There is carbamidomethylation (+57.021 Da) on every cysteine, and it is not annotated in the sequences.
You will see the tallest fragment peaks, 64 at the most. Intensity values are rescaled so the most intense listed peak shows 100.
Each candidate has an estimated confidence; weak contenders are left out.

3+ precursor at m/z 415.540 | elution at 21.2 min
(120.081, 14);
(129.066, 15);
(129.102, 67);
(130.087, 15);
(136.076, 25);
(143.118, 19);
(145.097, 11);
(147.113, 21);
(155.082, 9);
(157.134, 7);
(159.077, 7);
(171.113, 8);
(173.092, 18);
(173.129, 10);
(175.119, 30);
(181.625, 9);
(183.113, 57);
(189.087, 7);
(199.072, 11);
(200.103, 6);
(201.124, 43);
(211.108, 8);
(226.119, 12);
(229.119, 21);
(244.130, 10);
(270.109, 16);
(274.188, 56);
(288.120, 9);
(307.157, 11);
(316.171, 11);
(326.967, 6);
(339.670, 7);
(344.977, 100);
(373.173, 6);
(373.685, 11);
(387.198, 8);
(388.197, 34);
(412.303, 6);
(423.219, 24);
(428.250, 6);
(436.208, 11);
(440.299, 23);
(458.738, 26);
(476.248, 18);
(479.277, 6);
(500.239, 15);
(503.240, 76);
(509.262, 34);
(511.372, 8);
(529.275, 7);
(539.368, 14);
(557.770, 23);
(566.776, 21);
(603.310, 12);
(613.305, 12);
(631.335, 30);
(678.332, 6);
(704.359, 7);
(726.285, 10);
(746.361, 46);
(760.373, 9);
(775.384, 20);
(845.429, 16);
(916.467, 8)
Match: EVQQFHSDVR [very strong, 99%]
Modified residues: none
Chemical formula: C53H81N17O18
Calculated monoisotopic mass: 1243.5945 Da
Share of listed intensity explained: 20%
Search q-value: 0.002
Protein: Germinal-center associated nuclear protein (Mcm3ap, G3H8X9)
Residues: 822-831
Measured neutral mass: 1243.598 Da
Assigned peaks:
120.081,imm. F
175.119,y_1
201.124,a_2
211.108,b_2-H2O
229.119,b_2
274.188,y_2
307.157,y_5++
436.208,y_7-NH3++
476.248,y_4
500.239,y_8-NH3++
613.305,y_5
760.373,y_6
Probable second peptide in the scan: RIVAVTGAEAQK/3 at m/z 414.91, with y_1 147.113, b_4 440.299, b_5 539.368, y_6 603.310, y_7 704.359

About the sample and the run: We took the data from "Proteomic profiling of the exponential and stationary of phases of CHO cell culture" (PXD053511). The biological material was derived from Cricetulus griseus. Sample details: strain: CHO-K1GS (non-antibody producing); material: cell pellet; medium: CD FortiCHO with 4 mM L-glutamine; treatment: cycloheximide before harvest; dose: 100 µg/ml for 5 min; time: 96 h (exponential phase). The enzyme used for digestion was trypsin. Fragment spectra were generated by HCD and measured on Orbitrap Eclipse.